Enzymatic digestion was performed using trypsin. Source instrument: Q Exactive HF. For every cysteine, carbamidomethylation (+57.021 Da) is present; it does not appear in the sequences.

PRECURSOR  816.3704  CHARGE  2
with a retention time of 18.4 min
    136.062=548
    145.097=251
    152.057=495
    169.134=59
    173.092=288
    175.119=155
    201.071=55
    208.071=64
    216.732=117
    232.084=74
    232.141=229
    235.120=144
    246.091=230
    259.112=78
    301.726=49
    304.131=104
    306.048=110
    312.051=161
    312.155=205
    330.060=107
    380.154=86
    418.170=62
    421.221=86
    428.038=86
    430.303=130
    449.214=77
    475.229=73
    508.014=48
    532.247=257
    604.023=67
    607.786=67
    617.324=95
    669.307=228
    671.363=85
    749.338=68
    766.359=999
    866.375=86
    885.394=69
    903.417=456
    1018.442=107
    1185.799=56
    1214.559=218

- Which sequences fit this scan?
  {"TAMNPVDHPHGGGEGR": "99%"}

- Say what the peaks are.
  145.097 -> a2; 173.092 -> b2; 175.119 -> y1; 232.141 -> y2; 235.120 -> int HP; 246.091 -> int MN; 304.131 -> b3; 312.155 -> int PVD; 418.170 -> b4; 449.214 -> int PVDH; 475.229 -> y5; 532.247 -> y6; 607.786 -> y12^2; 669.307 -> y7; 749.338 -> y8-NH3; 766.359 -> y8; 866.375 -> b8; 903.417 -> y9; 1018.442 -> y10

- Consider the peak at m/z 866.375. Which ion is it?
  You are looking at b8 at m/z 866.375, which corresponds to the first 8 residues (TAMNPVDH), charge 1+.